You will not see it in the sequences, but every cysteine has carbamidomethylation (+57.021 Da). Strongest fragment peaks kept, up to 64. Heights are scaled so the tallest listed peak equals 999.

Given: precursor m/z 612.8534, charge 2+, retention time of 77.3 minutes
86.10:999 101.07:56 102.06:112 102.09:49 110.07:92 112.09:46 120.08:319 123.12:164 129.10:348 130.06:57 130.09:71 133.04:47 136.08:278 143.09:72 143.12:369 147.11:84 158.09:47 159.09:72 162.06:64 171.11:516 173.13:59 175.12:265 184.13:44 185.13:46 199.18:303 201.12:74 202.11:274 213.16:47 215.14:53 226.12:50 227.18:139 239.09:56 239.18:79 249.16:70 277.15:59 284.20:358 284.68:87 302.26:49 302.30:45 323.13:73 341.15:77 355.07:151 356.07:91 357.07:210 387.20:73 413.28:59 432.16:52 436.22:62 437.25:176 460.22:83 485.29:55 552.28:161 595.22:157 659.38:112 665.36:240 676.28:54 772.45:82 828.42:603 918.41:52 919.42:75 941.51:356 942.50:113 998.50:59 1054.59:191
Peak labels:
ion	m/z
Imm-L/I	86.10
Imm-R-NH3	112.09
Imm-Y	136.08
a2	143.12
y1-NH3	158.09
b2	171.11
y1	175.12
internal LL-CO	199.18
internal VL	213.16
internal LL	227.18
internal LY-CO	249.16
internal LY	277.15
b3	284.20
y3	437.25
y4	552.28
y5	665.36
y6	828.42
y7	941.51
y8	1054.59
Best match: AVLLYLDYVR (0.99)
Modified residues: none | Chemical formula: C59H93N13O15 | Precursor error: +0.7 ppm | Intensity explained: 55% | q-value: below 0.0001 | Taxon: Ectocarpus siliculosus | Neutral mass: 1223.692 Da

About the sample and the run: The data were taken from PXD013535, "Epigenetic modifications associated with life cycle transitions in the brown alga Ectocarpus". The biological source of the sample is Ectocarpus siliculosus. Conditions of this sample: strain: Ec32; material: histones from isolated nuclei; extract: acid-extracted histones, SDS-PAGE gel band, protease digest. Proteolytic enzyme: trypsin. Setup: Q Exactive HF-X, HCD.